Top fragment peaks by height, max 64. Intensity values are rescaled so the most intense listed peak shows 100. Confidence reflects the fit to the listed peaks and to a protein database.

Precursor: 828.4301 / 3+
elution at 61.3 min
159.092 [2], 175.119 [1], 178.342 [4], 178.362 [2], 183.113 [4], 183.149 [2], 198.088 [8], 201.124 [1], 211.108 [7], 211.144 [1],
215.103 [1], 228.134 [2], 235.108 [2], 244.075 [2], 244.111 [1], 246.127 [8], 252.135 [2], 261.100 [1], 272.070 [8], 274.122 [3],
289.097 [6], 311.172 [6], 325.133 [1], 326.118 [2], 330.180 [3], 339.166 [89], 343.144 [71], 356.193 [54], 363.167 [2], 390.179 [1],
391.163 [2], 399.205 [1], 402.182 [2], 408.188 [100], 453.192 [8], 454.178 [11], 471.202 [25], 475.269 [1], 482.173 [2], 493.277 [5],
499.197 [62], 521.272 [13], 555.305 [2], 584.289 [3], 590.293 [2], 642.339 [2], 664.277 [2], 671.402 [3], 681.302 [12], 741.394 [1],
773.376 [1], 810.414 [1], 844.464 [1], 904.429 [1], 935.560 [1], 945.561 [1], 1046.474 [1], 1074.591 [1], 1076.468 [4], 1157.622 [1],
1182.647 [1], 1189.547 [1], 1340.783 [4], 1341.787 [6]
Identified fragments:
y1	175.119
y4	555.305
y5	642.339
y6	773.376
y7	904.429
y9	1076.468
y10	1189.547
immonium W	159.092
Sequence: LKEALPALTDELIGDMMSPPWR (90%)
Mods: none
Elemental formula: C111H179N27O33S2
Calculated monoisotopic mass: 2482.2600 Da
Precursor error: +3.4 ppm
Backbone bonds with an ion: 7 of 21
From protein: Cyanate hydratase (CYN, O22683)
Residues: 56-77
Species: Arabidopsis thaliana
Order not shown by the fragments: L1-L12, G14-D15, P19-W21

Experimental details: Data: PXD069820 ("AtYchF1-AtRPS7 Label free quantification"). Taxon: Arabidopsis thaliana. Sample conditions: material: whole seedlings; time: 11 days old. The peptides result from digestion with trypsin. MS2 spectra: HCD, acquired on Orbitrap Fusion Lumos.